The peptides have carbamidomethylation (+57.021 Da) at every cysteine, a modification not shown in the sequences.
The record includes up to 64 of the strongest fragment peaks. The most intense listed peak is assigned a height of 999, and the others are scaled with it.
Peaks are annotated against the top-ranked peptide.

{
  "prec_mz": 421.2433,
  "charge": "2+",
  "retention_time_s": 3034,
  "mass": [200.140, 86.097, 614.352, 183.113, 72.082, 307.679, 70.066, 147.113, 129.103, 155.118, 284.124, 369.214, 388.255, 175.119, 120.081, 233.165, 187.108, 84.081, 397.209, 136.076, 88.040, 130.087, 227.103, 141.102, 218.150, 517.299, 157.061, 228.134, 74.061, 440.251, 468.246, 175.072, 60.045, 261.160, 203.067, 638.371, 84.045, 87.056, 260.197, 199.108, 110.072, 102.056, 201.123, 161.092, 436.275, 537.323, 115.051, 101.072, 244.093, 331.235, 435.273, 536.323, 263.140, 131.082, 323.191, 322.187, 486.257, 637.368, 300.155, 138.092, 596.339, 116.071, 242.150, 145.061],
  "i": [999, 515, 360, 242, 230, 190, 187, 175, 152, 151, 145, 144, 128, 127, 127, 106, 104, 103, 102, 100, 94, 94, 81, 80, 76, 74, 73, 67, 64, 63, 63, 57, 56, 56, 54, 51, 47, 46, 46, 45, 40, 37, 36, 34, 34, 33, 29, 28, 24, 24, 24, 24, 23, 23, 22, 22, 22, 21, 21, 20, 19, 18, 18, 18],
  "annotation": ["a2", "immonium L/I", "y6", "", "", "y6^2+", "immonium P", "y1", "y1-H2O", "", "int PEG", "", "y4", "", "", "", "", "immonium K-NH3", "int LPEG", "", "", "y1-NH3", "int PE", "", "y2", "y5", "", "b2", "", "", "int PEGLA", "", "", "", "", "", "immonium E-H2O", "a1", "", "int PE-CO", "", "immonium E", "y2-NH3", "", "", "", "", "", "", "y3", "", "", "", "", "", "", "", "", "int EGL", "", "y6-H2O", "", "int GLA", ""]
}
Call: NLPEGLAK
Certainty: secure
Modifications: none
Chemical formula: C37H64N10O12
Monoisotopic mass: 840.4705 Da
Precursor mass error: +1.8 ppm
Protein: Pre-mRNA-processing factor 19 (prp-19, Q10051)
Location: 183-190
Organism: Caenorhabditis elegans
Measured neutral mass: 840.472 Da
Stretches of unproven order: N1-L2

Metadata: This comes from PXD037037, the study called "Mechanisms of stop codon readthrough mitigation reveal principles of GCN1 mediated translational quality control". Organisms in this study: Caenorhabditis elegans and Homo sapiens. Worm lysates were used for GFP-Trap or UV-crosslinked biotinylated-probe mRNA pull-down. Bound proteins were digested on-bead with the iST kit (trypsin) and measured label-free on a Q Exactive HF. Protease used: trypsin. These are HCD spectra acquired on Q Exactive HF.